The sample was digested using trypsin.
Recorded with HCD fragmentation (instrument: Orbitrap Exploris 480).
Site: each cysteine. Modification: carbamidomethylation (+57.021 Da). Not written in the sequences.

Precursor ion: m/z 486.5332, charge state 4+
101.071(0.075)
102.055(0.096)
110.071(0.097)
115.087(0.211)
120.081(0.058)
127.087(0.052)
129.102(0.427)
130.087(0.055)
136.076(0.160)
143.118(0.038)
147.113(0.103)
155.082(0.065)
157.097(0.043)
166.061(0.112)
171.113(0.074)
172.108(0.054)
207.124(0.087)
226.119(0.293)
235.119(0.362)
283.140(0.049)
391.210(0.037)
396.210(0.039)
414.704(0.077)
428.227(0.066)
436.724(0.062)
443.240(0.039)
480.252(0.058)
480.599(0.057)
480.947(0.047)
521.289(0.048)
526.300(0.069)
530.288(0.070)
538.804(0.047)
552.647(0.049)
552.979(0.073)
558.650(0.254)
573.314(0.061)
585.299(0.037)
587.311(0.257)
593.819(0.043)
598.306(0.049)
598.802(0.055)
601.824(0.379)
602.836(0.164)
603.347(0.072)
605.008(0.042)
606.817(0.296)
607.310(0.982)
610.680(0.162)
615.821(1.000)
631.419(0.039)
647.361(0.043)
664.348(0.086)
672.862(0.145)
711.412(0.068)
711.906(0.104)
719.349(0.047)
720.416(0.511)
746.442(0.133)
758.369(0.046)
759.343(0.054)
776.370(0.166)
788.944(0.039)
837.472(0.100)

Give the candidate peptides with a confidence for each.
LGVPHPLQQNLDKDKIK [secure]

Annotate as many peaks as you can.
y12²⁺ at 720.42, y1-H2O at 129.10, y14³⁺ at 558.65, y16³⁺ at 610.68, y6 at 746.44, y1 at 147.11, y14²⁺ at 837.47, immonium H at 110.07, immonium Q at 101.07, b2 at 171.11, y13³⁺ at 526.30, y12-H2O²⁺ at 711.41, internal-PHPLQ at 573.31, y1-NH3 at 130.09, y13²⁺ at 788.94, y5 at 631.42, a2 at 143.12, internal-GVPH at 391.21

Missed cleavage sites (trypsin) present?
The enzyme failed to cut after K13 and K15, giving a count of 2.